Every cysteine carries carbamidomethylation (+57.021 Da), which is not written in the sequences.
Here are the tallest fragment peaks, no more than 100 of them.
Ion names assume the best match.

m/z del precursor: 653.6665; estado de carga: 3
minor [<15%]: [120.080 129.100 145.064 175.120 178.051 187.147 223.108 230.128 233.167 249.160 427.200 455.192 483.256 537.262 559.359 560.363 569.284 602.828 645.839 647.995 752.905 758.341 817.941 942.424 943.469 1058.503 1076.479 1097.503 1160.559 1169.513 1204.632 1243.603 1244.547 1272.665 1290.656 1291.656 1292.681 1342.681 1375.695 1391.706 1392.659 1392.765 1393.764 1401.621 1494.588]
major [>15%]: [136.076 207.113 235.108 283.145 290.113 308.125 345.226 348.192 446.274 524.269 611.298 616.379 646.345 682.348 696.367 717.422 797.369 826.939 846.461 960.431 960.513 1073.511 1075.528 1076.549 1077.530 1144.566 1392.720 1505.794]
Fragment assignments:
175.120 → y1 +R
345.226 → y3 +GI
446.274 → y4 +T
559.359 → y5 +I
616.379 → y6 +G
717.422 → y7 +T
846.461 → y8 +E
960.513 → y9 +N
1075.528 → y10 +D
1290.656 → y12 +SK
645.839 → y12^2+
1391.706 → y13 +T
696.367 → y13^2+
752.905 → y14^2+ +I
145.064 → b2 +GS
308.125 → b3 +Y
455.192 → b4 +F
943.469 → y9-17
1058.503 → y10-17
1272.665 → y12-18
290.113 → b3-18
427.200 → a4
647.995 → precursor-17^3+
120.080 → F immonium
136.076 → Y immonium
Peptide candidates:
  GSYFITSKDNETGITGIR [firm]
Mods: none
Molecular formula: C85H135N23O30
Calculated monoisotopic mass: 1957.9745 Da
Share of listed intensity explained: 39%
Bond coverage: 14 of 17
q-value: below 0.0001
Measured neutral mass: 1957.978 Da
Order not fixed by the main ion series: G1-S2, S7-K8, G16-I17

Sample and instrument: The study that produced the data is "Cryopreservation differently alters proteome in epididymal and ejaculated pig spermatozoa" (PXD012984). Taxonomy: Sus scrofa domesticus. Recorded for this sample: material: spermatozoa. The enzyme used for digestion was trypsin. The mass spectrometer used for acquisition was TripleTOF 5600.